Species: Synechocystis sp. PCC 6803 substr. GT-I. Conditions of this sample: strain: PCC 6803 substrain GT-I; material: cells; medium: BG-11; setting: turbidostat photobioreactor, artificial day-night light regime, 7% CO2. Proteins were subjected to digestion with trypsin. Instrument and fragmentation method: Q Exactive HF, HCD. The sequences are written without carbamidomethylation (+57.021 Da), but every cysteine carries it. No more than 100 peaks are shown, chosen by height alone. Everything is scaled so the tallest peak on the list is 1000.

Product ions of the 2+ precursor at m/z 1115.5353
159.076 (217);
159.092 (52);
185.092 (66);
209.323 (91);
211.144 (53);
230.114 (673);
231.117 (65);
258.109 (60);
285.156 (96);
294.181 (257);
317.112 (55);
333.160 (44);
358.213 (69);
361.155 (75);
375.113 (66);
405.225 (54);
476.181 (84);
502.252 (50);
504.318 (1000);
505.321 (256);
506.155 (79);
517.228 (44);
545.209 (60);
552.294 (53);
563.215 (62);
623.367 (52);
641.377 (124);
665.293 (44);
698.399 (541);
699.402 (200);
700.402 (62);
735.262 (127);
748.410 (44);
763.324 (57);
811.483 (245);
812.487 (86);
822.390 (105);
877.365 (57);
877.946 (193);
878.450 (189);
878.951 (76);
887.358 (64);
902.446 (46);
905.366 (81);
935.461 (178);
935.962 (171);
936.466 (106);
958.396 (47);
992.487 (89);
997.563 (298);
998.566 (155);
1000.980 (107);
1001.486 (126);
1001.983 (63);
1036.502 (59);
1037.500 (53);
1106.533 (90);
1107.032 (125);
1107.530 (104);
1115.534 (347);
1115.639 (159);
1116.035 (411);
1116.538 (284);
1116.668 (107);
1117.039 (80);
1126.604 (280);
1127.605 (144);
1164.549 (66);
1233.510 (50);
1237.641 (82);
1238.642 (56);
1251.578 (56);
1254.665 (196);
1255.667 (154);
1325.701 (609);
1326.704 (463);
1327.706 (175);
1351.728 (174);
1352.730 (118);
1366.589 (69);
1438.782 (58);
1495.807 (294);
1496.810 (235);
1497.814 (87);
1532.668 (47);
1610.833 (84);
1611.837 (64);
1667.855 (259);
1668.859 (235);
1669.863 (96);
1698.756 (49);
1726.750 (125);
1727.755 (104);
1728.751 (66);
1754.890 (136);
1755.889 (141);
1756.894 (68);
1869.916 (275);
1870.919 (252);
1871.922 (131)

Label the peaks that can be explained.
| m/z | ion |
|---|---|
| 294.181 | y2 |
| 504.318 | y4 |
| 641.377 | y5 |
| 698.399 | y6 |
| 811.483 | y7 |
| 997.563 | y8 |
| 1126.604 | y9 |
| 1254.665 | y10 |
| 1325.701 | y11 |
| 1438.782 | y12 |
| 1495.807 | y13 |
| 748.410 | y13++ |
| 1610.833 | y14 |
| 1667.855 | y15 |
| 1754.890 | y16 |
| 877.946 | y16++ |
| 1869.916 | y17 |
| 935.461 | y17++ |
| 1000.980 | y18++ |
| 1036.502 | y19++ |
| 159.076 | b2 |
| 230.114 | b3 |
| 361.155 | b4 |
| 476.181 | b5 |
| 563.215 | b6 |
| 735.262 | b8 |
| 905.366 | b10 |
| 1233.510 | b13 |
| 1532.668 | b15 |
| 1726.750 | b17 |
| 1237.641 | y10-NH3 |
| 887.358 | b10-H2O |
| 958.396 | b11-H2O |
| 333.160 | a4 |
| 1698.756 | a17 |
| 1106.533 | precursor-H2O++ |
| 1115.534 | precursor++ |
| 211.144 | int PI |
| 258.109 | int QE |
| 317.112 | int SGDG |
| 358.213 | int PIF |
| 375.113 | int N[Deamidated]SGD |
| 405.225 | int IGHP |
| 159.092 | Imm-W |
| 231.117 | b3 isotope |
| 505.321 | y4 isotope |
| 699.402 | y6 isotope |
| 700.402 | y6 2nd isotope |
| 812.487 | y7 isotope |
| 878.450 | y16++ isotope |
| 878.951 | y16++ 2nd isotope |
| 935.962 | y17++ isotope |
| 936.466 | y17++ 2nd isotope |
| 998.566 | y8 isotope |
| 1001.486 | y18++ isotope |
| 1001.983 | y18++ 2nd isotope |
| 1107.032 | precursor-H2O++ isotope |
| 1107.530 | precursor-H2O++ 2nd isotope |
| 1116.035 | precursor++ isotope |
| 1116.538 | precursor++ 2nd isotope |
| 1117.039 | precursor++ 3rd isotope |
| 1127.605 | y9 isotope |
| 1238.642 | y10-NH3 isotope |
| 1255.667 | y10 isotope |
| 1326.704 | y11 isotope |
| 1327.706 | y11 2nd isotope |
| 1496.810 | y13 isotope |
| 1497.814 | y13 2nd isotope |
| 1611.837 | y14 isotope |
| 1668.859 | y15 isotope |
| 1669.863 | y15 2nd isotope |
| 1727.755 | b17 isotope |
| 1728.751 | b17 2nd isotope |
| 1755.889 | y16 isotope |
| 1756.894 | y16 2nd isotope |
| 1870.919 | y17 isotope |
| 1871.922 | y17 2nd isotope |

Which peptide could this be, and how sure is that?
TGAMN[Deamidated]SGDGIAQEWIGHPIFK
Estimated probability: 99%
Other possibilities: none found

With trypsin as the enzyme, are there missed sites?
No.

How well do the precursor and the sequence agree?
theoretical_mz=1115.5335; error=+1.6 ppm.

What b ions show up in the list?
b2, b3, b4, b5, b6, b8, b10, b13, b15 and b17.

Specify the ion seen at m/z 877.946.
m/z: 877.946 | Ion: y16++ | Description: the last 16 residues (SGDGIAQEWIGHPIFK), charge 2+